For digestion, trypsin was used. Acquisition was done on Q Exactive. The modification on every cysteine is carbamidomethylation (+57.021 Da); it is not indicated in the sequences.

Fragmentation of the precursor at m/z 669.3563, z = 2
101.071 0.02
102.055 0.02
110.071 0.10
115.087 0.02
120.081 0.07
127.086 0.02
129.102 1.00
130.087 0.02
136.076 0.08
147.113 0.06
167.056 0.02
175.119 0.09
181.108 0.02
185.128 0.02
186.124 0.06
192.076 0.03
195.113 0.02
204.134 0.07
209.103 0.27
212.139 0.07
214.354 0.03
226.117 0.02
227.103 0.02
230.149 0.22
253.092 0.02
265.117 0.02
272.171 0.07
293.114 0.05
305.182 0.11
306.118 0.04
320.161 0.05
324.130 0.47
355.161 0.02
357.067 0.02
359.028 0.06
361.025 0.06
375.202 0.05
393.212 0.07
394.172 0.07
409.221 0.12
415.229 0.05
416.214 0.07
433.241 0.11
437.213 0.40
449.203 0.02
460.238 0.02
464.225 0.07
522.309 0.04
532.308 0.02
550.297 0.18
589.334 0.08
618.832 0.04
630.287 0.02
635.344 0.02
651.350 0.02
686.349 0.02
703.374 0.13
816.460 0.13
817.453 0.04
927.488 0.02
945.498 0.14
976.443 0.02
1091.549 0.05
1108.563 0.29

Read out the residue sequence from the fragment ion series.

Neutral precursor mass: 1336.698 Da, from m/z 669.3563 at charge 2+.

y-ion ladder, read starting at the C-terminus, from H2O plus a proton (19.018):
y1 147.113: +128.095 = K
y2 204.134: +57.021 = G
y3 305.182: +101.048 = T
y4 433.241: +128.059 = Q
y5 532.308: +99.067 = V
y6 589.334: +57.026 = G
y7 703.374: +114.040 = N
y8 816.460: +113.086 = L/I
y9 945.498: +129.038 = E
y10 1108.563: +163.065 = Y
MH+ minus the last y ion: 229.14 = possibly K + T

b series read N-terminus first; origin at a proton (1.007):
b2 230.149: +229.142 = possibly K + T
b3 393.212: +163.063 = Y
b5 635.344: +242.132 = possibly E + L/I, or K + N

Combined: [229.142 Da]YELNGVQTGK. These steps give only the mass of each gap. Mass does not tell L from I, so L stands for either.

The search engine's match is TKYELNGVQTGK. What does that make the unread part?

TK weighs 229.143, for the gap of 229.142.
Whole peptide: calculated 1336.699 Da, measured 1336.698.

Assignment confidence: 99%
Annotation:
m/z 101.071: immonium Q
m/z 102.055: immonium E
m/z 129.102: y1-H2O
m/z 130.087: y1-NH3
m/z 136.076: immonium Y
m/z 147.113: y1
m/z 186.124: y2-H2O
m/z 204.134: y2
m/z 212.139: b2-H2O
m/z 230.149: b2
m/z 305.182: y3
m/z 393.212: b3
m/z 415.229: y4-H2O
m/z 416.214: y4-NH3
m/z 433.241: y4
m/z 532.308: y5
m/z 589.334: y6
m/z 618.832: y11²⁺
m/z 635.344: b5
m/z 686.349: y7-NH3
m/z 703.374: y7
m/z 816.460: y8
m/z 927.488: y9-H2O
m/z 945.498: y9
m/z 1091.549: y10-NH3
m/z 1108.563: y10